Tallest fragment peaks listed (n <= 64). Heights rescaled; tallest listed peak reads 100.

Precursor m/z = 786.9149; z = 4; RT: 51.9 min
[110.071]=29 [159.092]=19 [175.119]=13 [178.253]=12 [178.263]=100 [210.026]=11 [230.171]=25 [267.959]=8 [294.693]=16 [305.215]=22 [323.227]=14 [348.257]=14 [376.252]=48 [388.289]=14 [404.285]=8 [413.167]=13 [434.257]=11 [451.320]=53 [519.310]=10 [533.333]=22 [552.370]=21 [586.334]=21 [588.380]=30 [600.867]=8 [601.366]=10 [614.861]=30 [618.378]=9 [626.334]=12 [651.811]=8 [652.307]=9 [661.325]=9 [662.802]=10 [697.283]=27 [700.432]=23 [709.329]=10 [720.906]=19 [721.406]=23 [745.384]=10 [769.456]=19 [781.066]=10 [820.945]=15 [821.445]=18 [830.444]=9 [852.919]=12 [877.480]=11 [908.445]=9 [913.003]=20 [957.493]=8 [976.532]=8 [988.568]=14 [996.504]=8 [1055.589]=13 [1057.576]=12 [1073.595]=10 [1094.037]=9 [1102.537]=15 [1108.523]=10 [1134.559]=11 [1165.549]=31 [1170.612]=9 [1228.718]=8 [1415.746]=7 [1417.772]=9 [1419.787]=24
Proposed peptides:
* (tmtpro)-EAQK(tmtpro)YPN(deam)AELAWC(cam)QEEHK(tmtpro)	near certain
Modified residues: a TMTpro tag on the N-terminus, a TMTpro tag on K4, deamidation on N7, carbamidomethylation on C13 and a TMTpro tag on K18 | Elemental formula: C121[13C]21H217N29[15N]6O42S | Matched intensity: 38% | Bonds covered: 10 of 17 | Protein match: 2-oxoglutarate dehydrogenase complex component E1 (Ogdh, Q60597)
Peak assignments: imm H at 110.071, imm W at 159.092, y2^2 at 294.693, tag ion at 305.215, internal PN(deam)AE at 413.167, b1 at 434.257, y1 at 451.320, b4^2 at 533.333, y2 at 588.380, b5^2 at 614.861, y7-H2O^2 at 651.811, y7-NH3^2 at 652.307, b7^2 at 720.906, b7^2 M+1 at 721.406, b9^2 at 820.945, b9^2 M+1 at 821.445, y11^2 at 852.919, b10^2 at 877.480, b11^2 at 913.003, y5-NH3 at 957.493, y6 at 1134.559, b5 at 1228.718

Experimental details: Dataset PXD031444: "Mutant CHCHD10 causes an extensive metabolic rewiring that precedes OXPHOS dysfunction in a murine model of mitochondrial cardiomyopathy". Species: Mus musculus. Conditions of this sample: material: heart. Enzyme used for proteolysis: trypsin. Setup: Orbitrap Fusion Lumos, HCD.